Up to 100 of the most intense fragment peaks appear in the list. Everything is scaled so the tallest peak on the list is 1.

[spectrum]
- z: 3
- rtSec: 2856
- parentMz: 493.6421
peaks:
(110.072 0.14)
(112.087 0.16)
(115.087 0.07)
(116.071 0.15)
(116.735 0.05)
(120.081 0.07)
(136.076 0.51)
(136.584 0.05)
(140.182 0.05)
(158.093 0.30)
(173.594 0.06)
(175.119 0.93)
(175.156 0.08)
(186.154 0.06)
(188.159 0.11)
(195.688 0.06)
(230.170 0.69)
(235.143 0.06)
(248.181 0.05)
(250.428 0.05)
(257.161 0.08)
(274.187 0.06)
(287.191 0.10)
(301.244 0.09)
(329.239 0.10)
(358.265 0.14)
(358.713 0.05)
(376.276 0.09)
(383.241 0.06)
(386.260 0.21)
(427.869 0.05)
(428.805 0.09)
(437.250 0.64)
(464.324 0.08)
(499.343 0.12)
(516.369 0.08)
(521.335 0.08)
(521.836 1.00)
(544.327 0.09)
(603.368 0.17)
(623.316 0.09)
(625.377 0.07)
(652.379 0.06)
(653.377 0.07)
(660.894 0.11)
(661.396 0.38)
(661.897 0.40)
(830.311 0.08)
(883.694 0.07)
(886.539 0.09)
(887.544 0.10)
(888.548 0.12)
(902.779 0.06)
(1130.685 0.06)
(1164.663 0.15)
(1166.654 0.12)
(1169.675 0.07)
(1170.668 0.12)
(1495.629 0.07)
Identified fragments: 175.12 is y(1), 274.19 is y(2), 437.25 is y(3), 623.32 is y(5), 287.19 is b(1), 386.26 is b(2), 499.34 is b(3), 428.81 is b(4) 2+, 464.32 is b(5) 2+, 521.84 is b(6) 2+, 603.37 is b(7) 2+, 158.09 is y(1)-NH3, 257.16 is y(2)-NH3, 358.27 is a(2), 544.33 is internal K[+229.1629]AD, 112.09 is immonium R-NH3, 136.08 is immonium Y, 230.17 is cleaved tag
Rank 1: [+229.1629]-GVLK[+229.1629]ADYVR
Match confidence: very high
PTMs: a TMT 6/10/11-plex tag on the N-terminus and a TMT 6/10/11-plex tag on K4 | Molecular formula: C62[13C]8H117N15[15N]2O17 | Mass error: +1.5 ppm | Bonds covered: 8 of 8 | Taxon: Oryctolagus cuniculus | Measured neutral mass: 1477.904 Da | Stretches of unproven order: none

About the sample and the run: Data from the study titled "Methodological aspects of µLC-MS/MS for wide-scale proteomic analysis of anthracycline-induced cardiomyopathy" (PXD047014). The sample was prepared from Oryctolagus cuniculus. Sample details: strain: New Zealand White; material: left ventricular myocardium; tmt channels: daunorubicin-treated and saline control, 3 animals each. enzyme=trypsin. The spectra come from Q Exactive, and fragmentation was by HCD.